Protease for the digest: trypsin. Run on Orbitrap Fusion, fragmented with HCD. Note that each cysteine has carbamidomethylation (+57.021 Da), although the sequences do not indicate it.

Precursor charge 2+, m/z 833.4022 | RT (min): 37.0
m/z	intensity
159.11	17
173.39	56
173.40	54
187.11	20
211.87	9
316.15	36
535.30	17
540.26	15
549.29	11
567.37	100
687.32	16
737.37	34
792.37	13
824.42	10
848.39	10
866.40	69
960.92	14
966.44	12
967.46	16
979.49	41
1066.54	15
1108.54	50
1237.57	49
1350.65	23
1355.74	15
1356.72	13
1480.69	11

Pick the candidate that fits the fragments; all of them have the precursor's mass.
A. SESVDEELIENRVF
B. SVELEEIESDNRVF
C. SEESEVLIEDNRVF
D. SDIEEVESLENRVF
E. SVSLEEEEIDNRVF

B, i.e. SVELEEIESDNRVF.

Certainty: 99%
Fragment ions: 535.30 -> y4 | 737.37 -> y6 | 866.40 -> y7 | 979.49 -> y8 | 1108.54 -> y9 | 1237.57 -> y10 | 1350.65 -> y11 | 187.11 -> b2 | 316.15 -> b3 | 687.32 -> b6 | 848.39 -> y7-H2O | 540.26 -> b5-H2O | 159.11 -> a2